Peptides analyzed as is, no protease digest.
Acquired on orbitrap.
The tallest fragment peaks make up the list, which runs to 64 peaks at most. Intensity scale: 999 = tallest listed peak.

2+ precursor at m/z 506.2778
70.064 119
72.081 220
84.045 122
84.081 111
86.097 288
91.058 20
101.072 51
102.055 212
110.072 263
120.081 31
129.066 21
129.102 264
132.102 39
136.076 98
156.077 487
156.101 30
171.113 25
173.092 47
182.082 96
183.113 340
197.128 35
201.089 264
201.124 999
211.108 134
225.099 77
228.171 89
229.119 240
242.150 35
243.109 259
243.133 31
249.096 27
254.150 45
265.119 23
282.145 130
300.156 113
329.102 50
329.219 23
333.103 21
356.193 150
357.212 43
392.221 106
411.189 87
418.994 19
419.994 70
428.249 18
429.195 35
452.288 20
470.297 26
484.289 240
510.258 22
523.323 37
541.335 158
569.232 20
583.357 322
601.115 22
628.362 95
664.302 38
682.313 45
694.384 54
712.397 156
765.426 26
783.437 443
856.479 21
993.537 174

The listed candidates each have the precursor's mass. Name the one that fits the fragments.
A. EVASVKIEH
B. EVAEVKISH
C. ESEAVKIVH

Option B, EVAEVKISH. Matched b and y ions per candidate: 7 for A, 12 for B and 2 for C.

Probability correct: 99%
Marked peaks:
156.08: y1
243.11: y2
356.19: y3
484.29: y4
583.36: y5
712.40: y6
783.44: y7
392.22: y7^2+
229.12: b2
300.16: b3
429.20: b4
856.48: b8
225.10: y2-18
694.38: y6-18
765.43: y7-18
211.11: b2-18
282.15: b3-18
411.19: b4-18
510.26: b5-18
102.06: a1
201.12: a2
171.11: internal-VA
173.09: internal-AE-28
201.09: internal-AE
228.17: internal-VK
329.22: internal-KIS
357.21: internal-EVK
428.25: internal-AEVK
470.30: internal-EVKI
72.08: immonium V
84.05: immonium E-18
84.08: immonium K-17
86.10: immonium L/I
110.07: immonium H